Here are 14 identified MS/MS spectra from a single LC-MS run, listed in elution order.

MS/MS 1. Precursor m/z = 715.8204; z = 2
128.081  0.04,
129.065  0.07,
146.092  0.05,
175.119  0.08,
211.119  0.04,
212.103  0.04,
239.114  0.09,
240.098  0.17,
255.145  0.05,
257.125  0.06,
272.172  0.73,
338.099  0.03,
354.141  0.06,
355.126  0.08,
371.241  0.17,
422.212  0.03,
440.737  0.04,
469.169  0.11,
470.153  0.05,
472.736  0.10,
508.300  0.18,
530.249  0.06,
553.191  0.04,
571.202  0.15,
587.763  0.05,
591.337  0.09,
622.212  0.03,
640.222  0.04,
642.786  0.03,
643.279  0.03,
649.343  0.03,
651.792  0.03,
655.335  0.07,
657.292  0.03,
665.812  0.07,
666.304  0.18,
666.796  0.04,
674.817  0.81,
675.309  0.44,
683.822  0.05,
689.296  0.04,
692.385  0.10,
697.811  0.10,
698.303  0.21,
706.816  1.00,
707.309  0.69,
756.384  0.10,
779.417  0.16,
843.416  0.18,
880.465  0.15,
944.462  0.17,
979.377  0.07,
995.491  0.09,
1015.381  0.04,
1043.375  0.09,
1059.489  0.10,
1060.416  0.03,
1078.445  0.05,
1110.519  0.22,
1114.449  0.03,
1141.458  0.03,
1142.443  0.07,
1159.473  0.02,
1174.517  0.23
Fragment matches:
  706.816 precursor-H2O++
  272.172 y2+
  707.309 precursor-NH3++
  1174.517 y10+
  1110.519 y10-CH4SO+
  843.416 y7+
  508.300 y4+
  371.241 y3+
  944.462 y8+
  240.098 b2-NH3+
  779.417 y7-CH4SO+
  880.465 y8-CH4SO+
  571.202 b5-NH3+
  469.169 b4-H2O+
  1059.489 y9+
  756.384 y6+
  472.736 y8++
  692.385 y6-CH4SO+
  591.337 y5-CH4SO+
  995.491 y9-CH4SO+
  1043.375 b9-NH3+
  239.114 b2-H2O+
  355.126 b3-NH3+
  175.119 y1+
  1142.443 b10-NH3+
  655.335 y5+
  257.125 b2+
  530.249 y9++
  354.141 b3-H2O+
  470.153 b4-NH3+
  587.763 y10++
  255.145 y2-NH3+
  683.822 precursor-CH4SO++
  440.737 y8-CH4SO++
  643.279 y11-NH3++
  422.212 y7++
  642.786 y11-H2O++
  651.792 y11++
  1141.458 b10-H2O+
  1159.473 b10+
Putative IDs:
  QQDDTSTM(+15.99)HVPR - confident

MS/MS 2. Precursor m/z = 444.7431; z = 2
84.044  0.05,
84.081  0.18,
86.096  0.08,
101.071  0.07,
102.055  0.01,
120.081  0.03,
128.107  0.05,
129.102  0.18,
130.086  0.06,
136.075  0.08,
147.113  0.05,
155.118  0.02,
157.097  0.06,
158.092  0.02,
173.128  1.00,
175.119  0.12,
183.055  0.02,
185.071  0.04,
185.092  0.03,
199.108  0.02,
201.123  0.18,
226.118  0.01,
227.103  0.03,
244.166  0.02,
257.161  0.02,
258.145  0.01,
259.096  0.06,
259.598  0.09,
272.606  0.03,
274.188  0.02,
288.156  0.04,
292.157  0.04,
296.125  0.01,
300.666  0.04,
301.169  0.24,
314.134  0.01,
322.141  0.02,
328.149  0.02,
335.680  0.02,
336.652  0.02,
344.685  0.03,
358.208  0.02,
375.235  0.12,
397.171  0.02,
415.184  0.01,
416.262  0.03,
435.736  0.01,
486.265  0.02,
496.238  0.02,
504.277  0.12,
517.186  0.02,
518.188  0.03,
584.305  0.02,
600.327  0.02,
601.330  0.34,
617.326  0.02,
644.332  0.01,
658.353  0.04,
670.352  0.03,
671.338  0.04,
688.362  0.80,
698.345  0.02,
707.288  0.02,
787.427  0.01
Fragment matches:
  173.128 a2+
  688.362 y6+
  601.330 y5+
  301.169 y5++
  201.123 b2+
  504.277 y4+
  175.119 y1+
  375.235 y3+
  157.097 internal SP-CO
  84.044 immonium E-H2O
  288.156 b3+
  671.338 y6-NH3+
  344.685 y6++
  670.352 y6-H2O+
  227.103 internal PE
  185.092 internal SP
  335.680 y6-H2O++
  486.265 y4-H2O+
  584.305 y5-NH3+
  199.108 internal PE-CO
  328.149 internal PET
  274.188 y2+
  358.208 y3-NH3+
  496.238 b5-H2O+
  158.092 y1-NH3+
  257.161 y2-NH3+
  102.055 immonium E
  435.736 precursor-H2O++
  787.427 y7+
  415.184 internal SPET
  314.134 internal SPE
  296.125 internal SPE-H2O
Putative IDs:
  TVSPETVR - confident

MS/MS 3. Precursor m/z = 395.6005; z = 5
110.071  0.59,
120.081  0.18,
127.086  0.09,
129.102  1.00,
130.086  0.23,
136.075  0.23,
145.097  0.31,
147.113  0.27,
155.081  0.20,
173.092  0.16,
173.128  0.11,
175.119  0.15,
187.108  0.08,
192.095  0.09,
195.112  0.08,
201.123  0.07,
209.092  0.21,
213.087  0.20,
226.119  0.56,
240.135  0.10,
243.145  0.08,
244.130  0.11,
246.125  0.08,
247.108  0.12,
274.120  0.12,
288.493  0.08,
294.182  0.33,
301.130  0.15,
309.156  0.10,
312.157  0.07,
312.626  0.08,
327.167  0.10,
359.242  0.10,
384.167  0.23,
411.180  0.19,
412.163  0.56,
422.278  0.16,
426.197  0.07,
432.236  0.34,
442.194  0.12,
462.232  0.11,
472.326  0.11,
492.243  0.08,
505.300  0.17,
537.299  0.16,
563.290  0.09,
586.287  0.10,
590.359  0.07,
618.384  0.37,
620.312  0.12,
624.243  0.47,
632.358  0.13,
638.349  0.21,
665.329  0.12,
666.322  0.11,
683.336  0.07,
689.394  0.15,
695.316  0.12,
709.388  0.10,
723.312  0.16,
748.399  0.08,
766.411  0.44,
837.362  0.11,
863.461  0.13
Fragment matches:
  129.102 y1-H2O+
  110.071 immonium H
  412.163 b3-NH3+
  226.119 internal PGA
  624.243 b5-NH3+
  766.411 y7+
  432.236 y8++
  294.182 y2+
  145.097 internal AT-CO
  147.113 y1+
  130.086 y1-NH3+
  136.075 immonium Y
  638.349 y5+
  155.081 internal PG
  213.087 internal PD
  411.180 b3-H2O+
  120.081 immonium F
  173.092 internal AT
  537.299 y4+
  422.278 y3+
  723.312 b6-NH3+
  301.130 internal YH
  863.461 y8+
  274.120 b2-H2O+
  442.194 internal PGATD
  244.130 internal DK
  837.362 b7-NH3+
  709.388 y6+
  327.167 internal PGAT
  127.086 internal PG-CO
  492.243 internal TDKF
  243.145 internal NK
  312.626 b5-NH3++
  748.399 y7-H2O+
  288.493 y8+++
  683.336 internal PDVNKE
  312.157 internal PDV
  426.197 internal PDVN
Putative IDs:
  QYHPDVNKEPGATDKFK - confident

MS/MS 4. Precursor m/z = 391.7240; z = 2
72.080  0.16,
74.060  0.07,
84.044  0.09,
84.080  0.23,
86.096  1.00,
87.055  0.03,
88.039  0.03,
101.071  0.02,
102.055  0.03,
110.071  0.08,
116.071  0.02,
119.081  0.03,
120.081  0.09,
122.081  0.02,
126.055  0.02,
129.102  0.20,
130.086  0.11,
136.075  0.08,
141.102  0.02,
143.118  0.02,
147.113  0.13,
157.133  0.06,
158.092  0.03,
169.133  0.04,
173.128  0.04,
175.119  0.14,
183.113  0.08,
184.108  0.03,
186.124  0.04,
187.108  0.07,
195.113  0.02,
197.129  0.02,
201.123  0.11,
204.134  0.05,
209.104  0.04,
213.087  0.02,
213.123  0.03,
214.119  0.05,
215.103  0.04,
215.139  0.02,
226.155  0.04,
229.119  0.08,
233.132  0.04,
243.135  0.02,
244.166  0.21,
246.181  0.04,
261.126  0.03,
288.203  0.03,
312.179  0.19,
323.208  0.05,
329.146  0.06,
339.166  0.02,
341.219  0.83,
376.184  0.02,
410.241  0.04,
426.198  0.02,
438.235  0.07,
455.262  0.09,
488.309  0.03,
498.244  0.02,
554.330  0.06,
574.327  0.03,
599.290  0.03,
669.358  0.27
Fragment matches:
  86.096 immonium L/I
  341.219 y3+
  669.358 y6+
  84.080 immonium K-NH3
  244.166 y2+
  129.102 y1-H2O+
  72.080 immonium V
  147.113 y1+
  130.086 y1-NH3+
  201.123 a2+
  455.262 y4+
  229.119 b2+
  187.108 internal DV-CO
  438.235 y4-NH3+
  329.146 internal DVN
  554.330 y5+
  214.119 internal VN
  323.208 y3-H2O+
  186.124 internal VN-CO
  226.155 y2-H2O+
  215.103 internal DV
  88.039 immonium D
  87.055 immonium N
  195.113 internal PP
  426.198 internal DVNP
Putative IDs:
  IDVNPPK - confident

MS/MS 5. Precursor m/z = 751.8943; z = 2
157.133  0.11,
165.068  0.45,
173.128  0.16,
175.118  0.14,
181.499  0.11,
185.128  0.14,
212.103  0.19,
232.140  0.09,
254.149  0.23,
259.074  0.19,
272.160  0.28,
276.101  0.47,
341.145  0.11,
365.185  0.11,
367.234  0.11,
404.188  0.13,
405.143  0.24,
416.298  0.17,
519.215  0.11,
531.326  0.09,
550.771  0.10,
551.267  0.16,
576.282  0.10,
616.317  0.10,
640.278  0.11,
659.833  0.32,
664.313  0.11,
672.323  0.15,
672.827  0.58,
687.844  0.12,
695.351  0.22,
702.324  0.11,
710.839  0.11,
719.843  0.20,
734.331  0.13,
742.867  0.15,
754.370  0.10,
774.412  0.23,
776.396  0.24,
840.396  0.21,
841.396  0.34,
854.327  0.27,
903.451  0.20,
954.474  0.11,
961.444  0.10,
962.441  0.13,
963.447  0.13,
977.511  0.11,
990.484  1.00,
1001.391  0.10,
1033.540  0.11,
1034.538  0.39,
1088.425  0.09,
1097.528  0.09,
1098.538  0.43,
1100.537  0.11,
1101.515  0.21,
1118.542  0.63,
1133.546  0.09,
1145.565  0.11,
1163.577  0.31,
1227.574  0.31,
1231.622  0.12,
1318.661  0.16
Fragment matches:
  990.484 y8+
  1118.542 y9+
  659.833 y11++
  272.160 b3+
  774.412 y6+
  254.149 b3-H2O+
  695.351 y12++
  1101.515 y9-NH3+
  903.451 y7+
  416.298 y3+
  1318.661 y11+
  551.267 y9-NH3++
  185.128 b2+
  175.118 y1+
  1231.622 y10+
  1100.537 y9-H2O+
  367.234 b4-H2O+
  157.133 a2+
  616.317 y10++
  550.771 y9-H2O++
  531.326 y4+
Putative IDs:
  LASLQSENEDLKR - confident

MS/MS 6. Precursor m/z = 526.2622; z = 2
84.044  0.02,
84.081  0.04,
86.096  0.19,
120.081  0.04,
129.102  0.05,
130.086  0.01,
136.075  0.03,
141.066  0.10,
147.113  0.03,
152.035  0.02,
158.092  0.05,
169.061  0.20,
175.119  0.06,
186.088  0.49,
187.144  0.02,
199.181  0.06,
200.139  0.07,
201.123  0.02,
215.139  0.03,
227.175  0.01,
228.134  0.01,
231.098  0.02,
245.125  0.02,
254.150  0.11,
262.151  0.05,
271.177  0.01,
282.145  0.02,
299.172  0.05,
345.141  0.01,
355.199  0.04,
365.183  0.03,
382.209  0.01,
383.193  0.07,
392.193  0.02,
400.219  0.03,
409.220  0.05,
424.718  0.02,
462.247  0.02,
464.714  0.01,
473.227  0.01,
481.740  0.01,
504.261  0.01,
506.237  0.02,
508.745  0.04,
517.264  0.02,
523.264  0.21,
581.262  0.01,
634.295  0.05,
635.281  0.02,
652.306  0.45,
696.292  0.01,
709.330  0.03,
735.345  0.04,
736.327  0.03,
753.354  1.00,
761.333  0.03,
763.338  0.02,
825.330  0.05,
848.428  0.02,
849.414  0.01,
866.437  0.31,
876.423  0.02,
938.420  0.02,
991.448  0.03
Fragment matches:
  753.354 y6+
  186.088 b2+
  652.306 y5+
  866.437 y7+
  523.264 y4+
  169.061 b2-NH3+
  86.096 immonium L/I
  383.193 b4-NH3+
  200.139 internal NI-CO
  175.119 y1+
  262.151 y2+
  634.295 y5-H2O+
  158.092 a2+
  409.220 y3+
  299.172 b3+
  120.081 immonium F
  735.345 y6-H2O+
  215.139 internal IT
  736.327 y6-NH3+
  400.219 b4+
  635.281 y5-NH3+
  187.144 internal IT-CO
  282.145 b3-NH3+
  392.193 y3-NH3+
  506.237 y4-NH3+
  231.098 internal TE
  424.718 y7-H2O++
  245.125 y2-NH3+
  848.428 y7-H2O+
  84.044 immonium E-H2O
  271.177 a3+
  345.141 internal TEN
  228.134 internal NI
  481.740 y8-H2O++
  382.209 b4-H2O+
  849.414 y7-NH3+
Putative IDs:
  ANITENFSR - confident

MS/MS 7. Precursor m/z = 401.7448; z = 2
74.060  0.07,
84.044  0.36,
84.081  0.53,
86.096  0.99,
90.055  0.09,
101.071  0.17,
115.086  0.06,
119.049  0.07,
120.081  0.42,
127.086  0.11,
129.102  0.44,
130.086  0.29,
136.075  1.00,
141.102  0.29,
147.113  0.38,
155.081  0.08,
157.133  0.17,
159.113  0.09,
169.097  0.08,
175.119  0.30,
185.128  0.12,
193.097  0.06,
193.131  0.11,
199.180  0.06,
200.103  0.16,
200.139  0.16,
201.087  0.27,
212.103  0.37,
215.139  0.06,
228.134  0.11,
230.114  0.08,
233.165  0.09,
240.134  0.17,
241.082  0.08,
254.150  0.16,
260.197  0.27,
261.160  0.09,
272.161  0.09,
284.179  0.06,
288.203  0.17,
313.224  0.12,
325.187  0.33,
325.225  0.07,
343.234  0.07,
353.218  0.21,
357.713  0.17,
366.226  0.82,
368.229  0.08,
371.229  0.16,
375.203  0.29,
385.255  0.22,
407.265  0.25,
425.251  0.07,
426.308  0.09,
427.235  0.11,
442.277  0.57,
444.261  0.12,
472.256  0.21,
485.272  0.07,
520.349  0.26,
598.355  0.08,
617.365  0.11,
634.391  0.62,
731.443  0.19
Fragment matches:
  86.096 immonium L/I
  366.226 y6++
  634.391 y5+
  84.081 immonium K-NH3
  129.102 y1-H2O+
  120.081 immonium F
  147.113 y1+
  325.187 internal PNL
  130.086 y1-NH3+
  375.203 internal NLF
  141.102 a2+
  260.197 y2+
  520.349 y4+
  407.265 y3+
  472.256 internal PNLF
  731.443 y6+
  357.713 y6-NH3++
  617.365 y5-NH3+
  169.097 b2+
Putative IDs:
  APNLFLK - confident

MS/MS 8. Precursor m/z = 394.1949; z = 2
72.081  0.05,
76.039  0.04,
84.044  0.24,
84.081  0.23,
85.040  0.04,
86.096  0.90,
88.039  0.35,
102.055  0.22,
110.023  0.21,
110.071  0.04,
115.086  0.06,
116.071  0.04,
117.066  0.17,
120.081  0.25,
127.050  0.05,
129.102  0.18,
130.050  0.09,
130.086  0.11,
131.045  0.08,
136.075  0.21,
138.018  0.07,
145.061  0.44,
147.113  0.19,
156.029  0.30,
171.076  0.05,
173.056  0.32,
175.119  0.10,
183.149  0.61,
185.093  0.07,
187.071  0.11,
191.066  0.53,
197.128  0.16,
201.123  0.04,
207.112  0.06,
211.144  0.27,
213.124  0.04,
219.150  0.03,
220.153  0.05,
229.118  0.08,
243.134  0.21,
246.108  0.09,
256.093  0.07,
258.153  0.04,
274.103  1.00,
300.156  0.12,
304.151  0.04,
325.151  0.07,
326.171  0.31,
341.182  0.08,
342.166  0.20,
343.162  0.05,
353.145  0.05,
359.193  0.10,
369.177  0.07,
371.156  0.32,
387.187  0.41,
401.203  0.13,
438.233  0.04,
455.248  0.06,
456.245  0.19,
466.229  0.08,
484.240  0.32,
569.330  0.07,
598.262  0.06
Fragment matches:
  274.103 b3+
  86.096 immonium L/I
  183.149 internal LP-CO
  191.066 y2+
  145.061 b2+
  387.187 b4+
  88.039 immonium D
  484.240 b5+
  173.056 y2-H2O+
  326.171 internal PLD
  211.144 internal LP
  84.044 immonium E-H2O
  102.055 immonium E
  243.134 internal EL
  456.245 a5+
  117.066 a2+
  401.203 y4+
  300.156 internal GEL
  187.071 internal GE
  359.193 a4+
  246.108 a3+
  466.229 b5-H2O+
  229.118 internal LD
  369.177 b4-H2O+
  256.093 b3-H2O+
  127.050 b2-H2O+
  76.039 y1+
  201.123 internal LD-CO
  304.151 y3+
Putative IDs:
  SGELPLDG - confident

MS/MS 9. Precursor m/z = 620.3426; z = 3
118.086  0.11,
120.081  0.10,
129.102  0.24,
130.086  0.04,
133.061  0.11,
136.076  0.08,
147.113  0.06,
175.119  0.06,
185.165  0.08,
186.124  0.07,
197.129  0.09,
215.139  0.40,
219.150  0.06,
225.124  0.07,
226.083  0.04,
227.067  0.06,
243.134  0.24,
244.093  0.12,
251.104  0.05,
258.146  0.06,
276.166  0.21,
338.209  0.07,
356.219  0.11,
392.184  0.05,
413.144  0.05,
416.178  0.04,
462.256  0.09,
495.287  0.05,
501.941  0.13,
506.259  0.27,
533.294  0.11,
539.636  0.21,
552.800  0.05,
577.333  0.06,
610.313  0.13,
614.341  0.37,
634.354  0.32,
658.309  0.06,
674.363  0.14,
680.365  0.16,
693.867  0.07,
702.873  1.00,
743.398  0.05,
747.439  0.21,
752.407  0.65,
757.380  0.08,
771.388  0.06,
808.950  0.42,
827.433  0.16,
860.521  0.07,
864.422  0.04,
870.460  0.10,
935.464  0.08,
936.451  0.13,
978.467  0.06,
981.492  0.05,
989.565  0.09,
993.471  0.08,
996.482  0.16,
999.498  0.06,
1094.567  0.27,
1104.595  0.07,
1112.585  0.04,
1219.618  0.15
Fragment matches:
  702.873 y12++
  752.407 y13++
  808.950 y14++
  215.139 a2+
  614.341 precursor-H2O+++
  634.354 y5+
  506.259 y4+
  1094.567 b10-H2O+
  243.134 b2+
  539.636 y14+++
  747.439 y6+
  276.166 y2+
  1219.618 y10+
  674.363 y11++
  610.313 y10++
  501.941 y13+++
  356.219 b3+
  870.460 b8+
  989.565 y8+
  186.124 internal GK
  693.867 y12-H2O++
  1104.595 y9+
  338.209 b3-H2O+
  225.124 b2-H2O+
  860.521 y7+
  175.119 y1+
  999.498 b9+
  577.333 y15+++
  495.287 y8++
  552.800 y9++
  981.492 b9-H2O+
  743.398 y13-H2O++
  1112.585 b10+
  416.178 internal GKDD
Putative IDs:
  ELLVGKDDELLKTETR - confident

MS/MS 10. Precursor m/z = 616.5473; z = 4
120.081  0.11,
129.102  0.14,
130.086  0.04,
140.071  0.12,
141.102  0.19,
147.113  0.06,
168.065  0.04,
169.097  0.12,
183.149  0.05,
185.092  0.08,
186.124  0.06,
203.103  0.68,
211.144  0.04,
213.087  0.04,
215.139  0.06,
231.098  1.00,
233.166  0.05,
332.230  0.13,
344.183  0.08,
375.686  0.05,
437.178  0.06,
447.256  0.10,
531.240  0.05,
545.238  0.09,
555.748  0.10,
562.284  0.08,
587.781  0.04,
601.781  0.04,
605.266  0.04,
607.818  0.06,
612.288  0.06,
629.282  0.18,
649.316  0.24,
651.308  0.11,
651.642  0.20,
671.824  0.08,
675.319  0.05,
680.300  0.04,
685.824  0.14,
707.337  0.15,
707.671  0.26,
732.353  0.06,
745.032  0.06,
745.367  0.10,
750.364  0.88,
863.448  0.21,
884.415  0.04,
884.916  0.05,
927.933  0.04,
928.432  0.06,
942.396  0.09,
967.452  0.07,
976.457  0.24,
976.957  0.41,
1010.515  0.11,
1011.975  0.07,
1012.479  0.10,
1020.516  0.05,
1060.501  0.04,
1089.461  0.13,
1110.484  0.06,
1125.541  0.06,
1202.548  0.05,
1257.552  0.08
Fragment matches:
  231.098 b2+
  750.364 y7+
  203.103 a2+
  976.957 y17++ 13C
  707.671 y19+++ 13C
  649.316 y6+
  976.457 y17++
  863.448 y8+
  651.642 y17+++ 13C
  141.102 internal PA-CO
  707.337 y19+++
  129.102 y1-H2O+
  332.230 y3+
  169.097 internal PA
  651.308 y17+++
  120.081 immonium F
  1010.515 y9+
  447.256 y4+
  745.367 y20+++ 13C
  1012.479 y18++ 13C
  185.092 internal PS
  344.183 b3+
  562.284 y5+
  1011.975 y18++
  967.452 y17-H2O++
  732.353 y7-H2O+
  147.113 y1+
  928.432 y16++ 13C
  1125.541 y10+
  612.288 precursor-NH3++++
  437.178 internal PSHD
  186.124 internal GK
  745.032 y20+++
  215.139 internal IT
  375.686 y7++
  183.149 internal LP-CO
  884.916 y15++ 13C
  1060.501 y19++
  213.087 b2-H2O+
  605.266 internal PAPSHD
  211.144 internal LP
  927.933 y16++
  884.415 y15++
  130.086 y1-NH3+
  680.300 internal PSHDKD
Putative IDs:
  TELPAPSHDKDFDFITSDDGKK - confident

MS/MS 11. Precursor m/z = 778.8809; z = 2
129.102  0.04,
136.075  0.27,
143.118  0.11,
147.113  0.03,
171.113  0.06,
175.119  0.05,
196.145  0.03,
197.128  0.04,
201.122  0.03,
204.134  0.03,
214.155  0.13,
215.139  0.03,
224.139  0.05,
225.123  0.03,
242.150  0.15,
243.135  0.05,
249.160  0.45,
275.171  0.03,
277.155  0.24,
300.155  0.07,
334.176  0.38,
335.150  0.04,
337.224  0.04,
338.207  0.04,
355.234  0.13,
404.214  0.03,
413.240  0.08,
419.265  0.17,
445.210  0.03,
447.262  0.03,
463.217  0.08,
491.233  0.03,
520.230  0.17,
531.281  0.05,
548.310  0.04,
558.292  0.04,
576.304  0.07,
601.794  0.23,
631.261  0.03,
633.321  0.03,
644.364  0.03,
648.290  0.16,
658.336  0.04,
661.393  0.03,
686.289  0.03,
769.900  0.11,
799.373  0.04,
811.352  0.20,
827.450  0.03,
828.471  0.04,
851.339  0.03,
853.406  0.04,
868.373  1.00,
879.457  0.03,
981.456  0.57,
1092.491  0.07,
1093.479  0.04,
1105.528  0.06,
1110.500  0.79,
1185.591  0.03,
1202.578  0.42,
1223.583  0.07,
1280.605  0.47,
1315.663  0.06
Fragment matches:
  868.373 y7+
  1110.500 y9+
  981.456 y8+
  1280.605 y11+
  249.160 a2+
  334.176 b3+
  136.075 immonium Y
  277.155 b2+
  811.352 y6+
  520.230 y4+
  419.265 a4+
  648.290 y5+
  143.118 internal LG-CO
  463.217 internal ELGY
  413.240 internal LGIE
  1223.583 y10+
  300.155 internal GIE
  576.304 b5+
  1092.491 y9-H2O+
  171.113 internal LG
  243.135 internal IE
  175.119 y1+
  548.310 a5+
  558.292 b5-H2O+
  335.150 y2+
  1093.479 y9-NH3+
  215.139 internal IE-CO
  631.261 y5-NH3+
  447.262 b4+
  851.339 y7-NH3+
  491.233 y8++
  225.123 internal IE-H2O
Putative IDs:
  YLGIELGYQGQC(+57.02)R - confident

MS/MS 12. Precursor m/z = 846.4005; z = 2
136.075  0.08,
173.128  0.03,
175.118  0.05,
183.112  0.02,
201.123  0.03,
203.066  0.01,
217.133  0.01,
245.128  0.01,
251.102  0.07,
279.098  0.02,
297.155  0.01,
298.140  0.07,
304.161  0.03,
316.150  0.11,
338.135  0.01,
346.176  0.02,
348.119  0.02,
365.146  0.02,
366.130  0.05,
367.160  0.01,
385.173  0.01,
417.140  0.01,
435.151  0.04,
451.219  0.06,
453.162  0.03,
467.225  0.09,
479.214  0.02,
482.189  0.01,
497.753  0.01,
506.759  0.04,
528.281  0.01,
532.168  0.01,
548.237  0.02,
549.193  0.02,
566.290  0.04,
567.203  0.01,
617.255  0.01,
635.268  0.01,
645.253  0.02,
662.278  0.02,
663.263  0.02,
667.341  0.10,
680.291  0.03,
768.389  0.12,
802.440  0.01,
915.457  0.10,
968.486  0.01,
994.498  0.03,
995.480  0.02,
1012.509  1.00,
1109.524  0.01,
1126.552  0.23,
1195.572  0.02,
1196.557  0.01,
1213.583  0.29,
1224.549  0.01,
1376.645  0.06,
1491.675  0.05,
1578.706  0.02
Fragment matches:
  1012.509 y8+
  1213.583 y10+
  1126.552 y9+
  768.389 y6+
  316.150 b3+
  667.341 y5+
  915.457 y7+
  467.225 y3+
  136.075 immonium Y
  251.102 internal YS
  298.140 b3-H2O+
  1376.645 y11+
  451.219 a4+
  1491.675 y12+
  175.118 y1+
  366.130 internal SDY
  566.290 y4+
  506.759 y8++
  173.128 a2+
  201.123 b2+
  680.291 b6+
  994.498 y8-H2O+
  453.162 internal SDYS
  304.161 y2+
  348.119 internal SDY-H2O
  1578.706 y13+
  183.112 b2-H2O+
  548.237 b5-H2O+
  995.480 y8-NH3+
  279.098 internal DY
  346.176 internal PFT
  479.214 b4+
  662.278 b6-H2O+
  1195.572 y10-H2O+
  663.263 b6-NH3+
  365.146 internal YSN
  1109.524 y9-NH3+
  217.133 internal PF-CO
  497.753 y8-H2O++
  245.128 internal PF
  203.066 internal SD
  1196.557 y10-NH3+
Putative IDs:
  ISDYSNPFTTVYER - confident

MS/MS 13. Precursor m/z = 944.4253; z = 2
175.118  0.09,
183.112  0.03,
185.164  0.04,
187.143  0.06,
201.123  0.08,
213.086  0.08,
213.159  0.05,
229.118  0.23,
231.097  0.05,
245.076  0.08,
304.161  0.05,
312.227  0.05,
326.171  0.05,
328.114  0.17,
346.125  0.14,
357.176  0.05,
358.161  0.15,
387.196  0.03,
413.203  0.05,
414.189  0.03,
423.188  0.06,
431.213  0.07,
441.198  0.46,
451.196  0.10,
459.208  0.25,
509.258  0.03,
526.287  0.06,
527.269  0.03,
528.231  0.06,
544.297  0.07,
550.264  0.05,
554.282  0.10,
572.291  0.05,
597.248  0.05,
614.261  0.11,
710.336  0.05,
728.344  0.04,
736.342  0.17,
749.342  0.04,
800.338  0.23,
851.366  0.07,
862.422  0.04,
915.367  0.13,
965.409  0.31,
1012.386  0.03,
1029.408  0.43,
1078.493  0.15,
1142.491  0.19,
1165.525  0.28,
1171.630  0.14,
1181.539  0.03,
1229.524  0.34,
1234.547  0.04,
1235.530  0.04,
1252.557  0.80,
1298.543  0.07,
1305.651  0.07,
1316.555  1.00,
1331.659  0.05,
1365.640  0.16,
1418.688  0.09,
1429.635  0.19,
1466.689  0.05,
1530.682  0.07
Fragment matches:
  1316.555 y10+
  1252.557 y10-CH4SO+
  441.198 b4-H2O+
  1029.408 y7+
  1229.524 y9+
  965.409 y7-CH4SO+
  1165.525 y9-CH4SO+
  459.208 b4+
  229.118 b2+
  800.338 y5+
  1429.635 y11+
  1142.491 y8+
  736.342 y5-CH4SO+
  328.114 internal DET-H2O
  1365.640 y11-CH4SO+
  358.161 b3+
  1078.493 y8-CH4SO+
  346.125 internal DET
  915.367 y6+
  614.261 y4+
  554.282 b5-H2O+
  451.196 y3+
  175.118 y1+
  201.123 a2+
  245.076 internal DE
  213.086 internal ET-H2O
  544.297 a5+
  1298.543 y10-H2O+
  851.366 y6-CH4SO+
  431.213 a4+
  1530.682 y12+
  1466.689 y12-CH4SO+
  231.097 internal ET
  550.264 y4-CH4SO+
  304.161 y2+
  572.291 b5+
  728.344 b7-H2O+
  1012.386 y7-NH3+
  387.196 y3-CH4SO+
Putative IDs:
  LDETISSINDWYM(+15.99)ER - confident

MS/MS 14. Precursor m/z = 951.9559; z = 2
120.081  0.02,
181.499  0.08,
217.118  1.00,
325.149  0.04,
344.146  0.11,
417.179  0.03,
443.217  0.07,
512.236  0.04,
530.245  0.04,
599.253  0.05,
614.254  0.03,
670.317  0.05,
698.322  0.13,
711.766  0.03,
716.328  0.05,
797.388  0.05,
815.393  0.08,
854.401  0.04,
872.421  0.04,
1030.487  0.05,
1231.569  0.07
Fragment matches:
  217.118 y2+
  698.322 b6-H2O+
  344.146 b3+
  815.393 b7+
  1231.569 b11+
  443.217 b4+
  797.388 b7-H2O+
  716.328 b6+
  1030.487 b9+
  512.236 b5-H2O+
  530.245 b5+
Putative IDs:
  DDIVSWVQSNSPSASIPT - probable

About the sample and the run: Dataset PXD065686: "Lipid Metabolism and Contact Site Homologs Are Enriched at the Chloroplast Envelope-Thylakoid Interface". The origin of the sample is Lathyrus oleraceus. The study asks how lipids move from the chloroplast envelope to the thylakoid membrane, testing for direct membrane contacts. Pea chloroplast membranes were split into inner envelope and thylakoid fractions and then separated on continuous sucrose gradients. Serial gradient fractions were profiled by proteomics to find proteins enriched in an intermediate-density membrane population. Recorded for this sample: material: chloroplast membrane fraction; extract: sucrose gradient membrane fraction, in-gel tryptic digest. Enzyme used for proteolysis: trypsin. Measurements were performed with Orbitrap Eclipse as the instrument.